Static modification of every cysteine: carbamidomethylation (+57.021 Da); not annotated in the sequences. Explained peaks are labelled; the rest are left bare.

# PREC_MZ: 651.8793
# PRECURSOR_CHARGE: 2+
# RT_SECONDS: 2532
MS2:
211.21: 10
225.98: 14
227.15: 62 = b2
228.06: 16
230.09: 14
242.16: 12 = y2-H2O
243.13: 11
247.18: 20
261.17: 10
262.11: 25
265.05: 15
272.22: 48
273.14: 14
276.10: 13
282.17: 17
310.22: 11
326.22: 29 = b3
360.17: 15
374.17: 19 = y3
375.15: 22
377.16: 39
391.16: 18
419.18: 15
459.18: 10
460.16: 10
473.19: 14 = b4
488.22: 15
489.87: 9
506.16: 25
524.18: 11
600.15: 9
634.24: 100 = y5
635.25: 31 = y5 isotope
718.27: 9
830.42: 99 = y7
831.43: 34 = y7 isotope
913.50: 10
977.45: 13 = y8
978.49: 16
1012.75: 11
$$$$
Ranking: {"IIVM(ox)PVPYNLK": 0.99}
Modifications: oxidation on M4
Chemical formula: C62H103N13O15S
Calculated mass: 1301.7417 Da
Intensity explained: 46%
Cleavages seen: 5 of 10
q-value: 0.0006
Precursor neutral mass: 1301.744 Da
Order not shown by the fragments: P5-V6, P7-Y8, N9-K11

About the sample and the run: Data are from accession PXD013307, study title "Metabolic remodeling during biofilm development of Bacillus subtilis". Organism of origin: Bacillus subtilis subsp. subtilis NCIB 3610 = ATCC 6051 = DSM 10. The sample: strain: NCIB 3610; material: pellicle biofilm cells; time: 32 h. Proteolytic enzyme: trypsin. Method used for fragmentation: HCD. Expect fragment mass errors of up to 0.5 m/z.